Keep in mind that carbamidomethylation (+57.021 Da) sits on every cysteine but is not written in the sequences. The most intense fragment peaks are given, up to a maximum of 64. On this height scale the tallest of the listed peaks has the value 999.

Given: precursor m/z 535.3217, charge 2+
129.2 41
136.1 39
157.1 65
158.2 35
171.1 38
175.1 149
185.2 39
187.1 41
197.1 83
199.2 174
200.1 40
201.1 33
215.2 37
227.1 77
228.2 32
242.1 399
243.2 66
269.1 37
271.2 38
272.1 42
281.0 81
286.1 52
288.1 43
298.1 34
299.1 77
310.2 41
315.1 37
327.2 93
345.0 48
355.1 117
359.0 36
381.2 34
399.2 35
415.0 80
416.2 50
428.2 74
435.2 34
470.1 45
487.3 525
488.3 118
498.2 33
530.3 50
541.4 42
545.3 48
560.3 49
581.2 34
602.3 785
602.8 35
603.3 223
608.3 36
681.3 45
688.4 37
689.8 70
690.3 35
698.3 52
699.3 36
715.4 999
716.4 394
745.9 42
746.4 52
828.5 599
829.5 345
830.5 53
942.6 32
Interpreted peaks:
| m/z | ion |
|---|---|
| 715.4 | y6 |
| 602.3 | y5 |
| 828.5 | y7 |
| 487.3 | y4 |
| 242.1 | b3 |
| 716.4 | y6 isotope |
| 829.5 | y7 isotope |
| 175.1 | y1 |
| 488.3 | y4 isotope |
| 355.1 | b4 |
| 327.2 | a4 |
| 415.0 | y7++ |
| 157.1 | y1-H2O |
| 416.2 | y3 |
| 288.1 | y2 |
| 271.2 | y2-NH3 |
| 399.2 | y3-NH3 |
Best hit: GAILIDAQLR
Estimated probability: 99%
Not ruled out: none in contention
Elemental formula: C47H84N14O14
Calculated monoisotopic mass: 1068.6291 Da
Precursor mass error: -0.3 ppm
Intensity explained: 66%
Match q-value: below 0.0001
Protein match: Pentapeptide repeat (Tery_4286, Q10WU2)
Precursor neutral mass: 1068.629 Da

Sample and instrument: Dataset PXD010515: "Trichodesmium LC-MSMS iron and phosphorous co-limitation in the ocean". The sample was sourced from Trichodesmium erythraeum IMS101. The sample: strain: IMS101. The protein sample was treated with trypsin for digestion. Instrument: Orbitrap Fusion. The fragment scans are low resolution (about ±0.5 m/z).